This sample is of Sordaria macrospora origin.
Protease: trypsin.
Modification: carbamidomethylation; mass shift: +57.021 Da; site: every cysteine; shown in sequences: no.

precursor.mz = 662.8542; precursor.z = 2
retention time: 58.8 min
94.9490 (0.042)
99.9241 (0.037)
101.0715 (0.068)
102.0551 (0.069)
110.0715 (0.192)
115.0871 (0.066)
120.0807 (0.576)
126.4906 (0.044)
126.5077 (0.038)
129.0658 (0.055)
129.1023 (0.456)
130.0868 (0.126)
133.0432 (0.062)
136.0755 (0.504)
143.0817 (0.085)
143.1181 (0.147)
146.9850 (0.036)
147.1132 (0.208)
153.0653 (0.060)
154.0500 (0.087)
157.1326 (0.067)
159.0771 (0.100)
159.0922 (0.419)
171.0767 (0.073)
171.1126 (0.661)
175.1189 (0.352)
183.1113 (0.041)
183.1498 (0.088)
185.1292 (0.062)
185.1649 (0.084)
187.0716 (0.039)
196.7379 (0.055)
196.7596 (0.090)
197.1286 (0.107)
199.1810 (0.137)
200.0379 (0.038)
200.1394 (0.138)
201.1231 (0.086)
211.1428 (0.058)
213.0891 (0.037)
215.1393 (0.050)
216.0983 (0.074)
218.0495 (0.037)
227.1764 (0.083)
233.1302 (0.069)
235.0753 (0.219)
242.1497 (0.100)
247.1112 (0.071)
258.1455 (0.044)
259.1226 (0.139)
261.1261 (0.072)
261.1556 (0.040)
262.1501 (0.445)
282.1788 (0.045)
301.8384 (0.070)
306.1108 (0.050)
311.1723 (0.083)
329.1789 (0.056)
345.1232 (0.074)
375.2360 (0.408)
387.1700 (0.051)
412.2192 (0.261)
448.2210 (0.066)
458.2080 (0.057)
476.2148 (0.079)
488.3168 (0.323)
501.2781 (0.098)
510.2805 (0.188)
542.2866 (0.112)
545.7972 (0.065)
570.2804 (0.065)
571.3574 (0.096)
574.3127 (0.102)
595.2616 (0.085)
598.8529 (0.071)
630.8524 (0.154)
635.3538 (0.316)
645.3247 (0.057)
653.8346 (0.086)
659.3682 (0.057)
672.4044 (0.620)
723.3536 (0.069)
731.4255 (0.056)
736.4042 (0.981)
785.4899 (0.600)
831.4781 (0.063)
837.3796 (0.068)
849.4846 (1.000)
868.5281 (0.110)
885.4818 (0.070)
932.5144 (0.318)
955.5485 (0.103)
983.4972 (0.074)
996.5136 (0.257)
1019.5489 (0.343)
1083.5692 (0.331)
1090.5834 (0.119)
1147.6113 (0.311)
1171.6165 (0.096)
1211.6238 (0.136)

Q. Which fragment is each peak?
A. 175.1189: y1 +R, 262.1501: y2 +S, 375.2360: y3 +L, 488.3168: y4 +I, 635.3538: y5 +M(+15.99), 736.4042: y6 +T, 849.4846: y7 +L, 996.5136: y8 +M(+15.99), 1083.5692: y9 +S, 542.2866: y9 2+, 1211.6238: y11 +GA, 171.1126: b2 +IG, 242.1497: b3 +A, 329.1789: b4 +S, 476.2148: b5 +M(+15.99), 837.3796: b8 +LTM(+15.99), 571.3574: y5-CH4SO, 672.4044: y6-CH4SO, 785.4899: y7-CH4SO, 831.4781: y7-H2O, 1019.5489: y9-CH4SO, 510.2805: y9-CH4SO 2+, 1147.6113: y11-CH4SO, 311.1723: b4-H2O, 412.2192: b5-CH4SO, 458.2080: b5-H2O, 143.1181: a2, 448.2210: a5, 630.8524: prec-CH4SO 2+, 653.8346: prec-H2O 2+, 216.0983: internal GAS, 306.1108: internal ASM(+15.99)

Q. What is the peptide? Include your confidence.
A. IGASM(+15.99)LTM(+15.99)ILSR (prob. 99%)

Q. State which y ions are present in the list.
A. y1, y2, y3, y4, y5, y6, y7, y8, y9 and y11.

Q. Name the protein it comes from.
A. mRNA decay factor PAT1 domain-containing protein (SMACR_04662, A0A8S8ZVE5), residues 709 to 720.